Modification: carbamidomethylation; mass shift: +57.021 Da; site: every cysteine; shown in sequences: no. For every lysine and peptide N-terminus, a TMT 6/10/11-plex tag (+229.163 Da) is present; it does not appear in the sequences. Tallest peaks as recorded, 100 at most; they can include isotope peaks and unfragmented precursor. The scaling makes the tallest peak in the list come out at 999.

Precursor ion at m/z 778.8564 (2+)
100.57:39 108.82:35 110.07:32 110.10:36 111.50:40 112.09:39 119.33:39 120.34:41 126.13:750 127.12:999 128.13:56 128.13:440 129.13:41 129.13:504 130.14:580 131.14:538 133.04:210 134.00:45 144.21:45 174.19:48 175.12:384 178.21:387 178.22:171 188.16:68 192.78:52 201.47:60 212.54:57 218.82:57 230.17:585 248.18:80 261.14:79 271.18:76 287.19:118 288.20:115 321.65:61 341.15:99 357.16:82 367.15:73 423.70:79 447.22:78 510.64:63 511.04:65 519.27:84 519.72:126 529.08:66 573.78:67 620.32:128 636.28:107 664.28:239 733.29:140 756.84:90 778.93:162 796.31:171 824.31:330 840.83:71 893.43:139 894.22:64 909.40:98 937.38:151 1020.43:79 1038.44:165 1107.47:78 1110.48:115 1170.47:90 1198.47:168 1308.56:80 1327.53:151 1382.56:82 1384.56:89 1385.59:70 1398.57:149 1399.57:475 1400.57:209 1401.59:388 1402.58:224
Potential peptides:
* GCGCCLTCALR | 99%
Chemical formula: C57[13C]4H106N19[15N]O19S4; Mass error: +3.3 ppm; Backbone bonds with an ion: 9 of 10; Cleavage: one end was not made by the enzyme
Labelled peaks: 127.12 (reporter), 126.13 (reporter), 230.17 (tag ion), 130.14 (reporter), 131.14 (reporter), 129.13 (reporter), 128.13 (reporter), 175.12 (y1), 824.31 (b5), 664.28 (b4), 133.04 (imm. C(cam)), 796.31 (a5), 1198.47 (b8), 1038.44 (b7), 937.38 (b6), 893.43 (y7), 620.32 (y5), 287.19 (b1), 288.20 (y2), 1110.48 (y9), 636.28 (a4), 909.40 (a6), 1170.47 (a8), 519.27 (y4), 1020.43 (b7-H2O), 447.22 (b2), 271.18 (y2-NH3), 128.13 (reporter), 129.13 (reporter), 112.09 (imm. R-NH3)

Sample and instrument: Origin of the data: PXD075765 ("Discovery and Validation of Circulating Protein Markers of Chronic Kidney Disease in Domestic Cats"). Material from Felis catus was analysed. Protein digestion was performed with trypsin. MS instrument: Orbitrap Fusion Lumos.